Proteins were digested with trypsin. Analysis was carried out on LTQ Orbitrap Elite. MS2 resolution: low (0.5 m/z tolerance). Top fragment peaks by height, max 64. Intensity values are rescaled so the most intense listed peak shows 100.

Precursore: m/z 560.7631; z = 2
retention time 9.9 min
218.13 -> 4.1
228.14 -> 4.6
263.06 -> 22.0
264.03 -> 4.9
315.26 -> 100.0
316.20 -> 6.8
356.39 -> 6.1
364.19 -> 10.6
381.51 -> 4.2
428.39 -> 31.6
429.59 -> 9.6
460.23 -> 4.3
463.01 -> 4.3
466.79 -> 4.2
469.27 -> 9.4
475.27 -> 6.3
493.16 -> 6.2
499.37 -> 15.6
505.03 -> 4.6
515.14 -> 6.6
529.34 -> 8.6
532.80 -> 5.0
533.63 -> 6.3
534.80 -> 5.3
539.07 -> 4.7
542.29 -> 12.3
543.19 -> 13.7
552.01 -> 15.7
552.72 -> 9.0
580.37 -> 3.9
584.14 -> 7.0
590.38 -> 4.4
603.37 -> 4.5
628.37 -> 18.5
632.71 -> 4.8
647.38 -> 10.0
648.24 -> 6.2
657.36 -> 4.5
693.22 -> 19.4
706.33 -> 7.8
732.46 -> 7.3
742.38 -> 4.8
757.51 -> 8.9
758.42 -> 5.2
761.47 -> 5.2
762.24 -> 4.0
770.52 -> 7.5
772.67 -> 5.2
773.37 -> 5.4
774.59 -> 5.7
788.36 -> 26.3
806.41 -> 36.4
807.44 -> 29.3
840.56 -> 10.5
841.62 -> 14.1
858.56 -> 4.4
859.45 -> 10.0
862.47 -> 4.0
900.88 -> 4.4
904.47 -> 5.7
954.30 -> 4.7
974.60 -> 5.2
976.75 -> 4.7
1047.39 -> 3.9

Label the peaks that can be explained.
218.13  y2
263.06  b2
315.26  y3
364.19  b3
428.39  y4
475.27  b4-H2O
493.16  b4
499.37  y5
552.01  precursor-H2O 2+
628.37  y6
693.22  b6
757.51  y7
758.42  y7 M+1
788.36  b7-H2O
806.41  b7
840.56  y8-H2O
858.56  y8
974.60  b9

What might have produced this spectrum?
M(ox)DTEEALPAK
Estimated confidence: secure

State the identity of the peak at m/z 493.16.
It is b4 at m/z 493.16: the first 4 residues (MDTE), charge 1+.

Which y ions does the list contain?
y2, y3, y4, y5, y6, y7 and y8.